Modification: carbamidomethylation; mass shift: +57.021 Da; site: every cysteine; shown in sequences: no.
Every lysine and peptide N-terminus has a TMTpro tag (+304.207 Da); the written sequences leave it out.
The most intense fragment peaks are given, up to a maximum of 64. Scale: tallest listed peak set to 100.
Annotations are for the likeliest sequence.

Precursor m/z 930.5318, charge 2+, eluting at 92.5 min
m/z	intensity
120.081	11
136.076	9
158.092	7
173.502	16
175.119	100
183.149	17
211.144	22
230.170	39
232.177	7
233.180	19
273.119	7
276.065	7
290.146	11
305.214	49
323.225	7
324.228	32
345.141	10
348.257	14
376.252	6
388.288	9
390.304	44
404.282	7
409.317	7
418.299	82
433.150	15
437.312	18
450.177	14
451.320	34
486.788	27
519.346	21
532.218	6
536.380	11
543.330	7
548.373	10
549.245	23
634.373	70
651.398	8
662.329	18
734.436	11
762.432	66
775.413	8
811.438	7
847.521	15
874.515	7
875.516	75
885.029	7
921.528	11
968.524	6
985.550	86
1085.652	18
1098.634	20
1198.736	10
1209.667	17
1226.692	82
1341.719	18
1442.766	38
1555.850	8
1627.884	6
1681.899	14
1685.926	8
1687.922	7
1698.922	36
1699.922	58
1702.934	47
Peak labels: 175.119 (y1 +R), 290.146 (y2 +D), 450.177 (y3 +C), 549.245 (y4 +V), 662.329 (y5 +I), 775.413 (y6 +I), 985.550 (y8 +PL), 1098.634 (y9 +L), 1226.692 (y10 +Q), 1341.719 (y11 +D), 1442.766 (y12 +T), 418.299 (b1 +L), 519.346 (b2 +T), 634.373 (b3 +D), 762.432 (b4 +Q), 875.516 (b5 +L), 1085.652 (b7 +PL), 1198.736 (b8 +I), 158.092 (y1-17), 273.119 (y2-17), 433.150 (y3-17), 532.218 (y4-17), 968.524 (y8-17), 1209.667 (y10-17), 390.304 (a1), 734.436 (a4), 847.521 (a5), 921.528 (prec-18(2+)), 183.149 (int LP-28), 211.144 (int LP), 276.065 (int CD), 324.228 (int LPL), 345.141 (int TDQ), 437.312 (int LPLI), 536.380 (int PLIIV), 305.214 (tag ion)
Suggested sequence: LTDQLPLIIVCDR
Certainty: very high, 99%
Alternative assignments: n/a
Modified residues: only the fixed ones; Calculated mass: 1859.0511 Da; Bond coverage: 11 of 12; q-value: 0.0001; From protein: Clathrin heavy chain 1 (Cltc, P11442); Position in protein: 768-780; Species: Rattus norvegicus

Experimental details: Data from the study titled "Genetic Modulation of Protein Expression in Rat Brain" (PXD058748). organism=Rattus norvegicus. Recorded for this sample: material: whole brain. Protease used: trypsin. The instrument was Orbitrap Fusion, and the fragmentation method was HCD.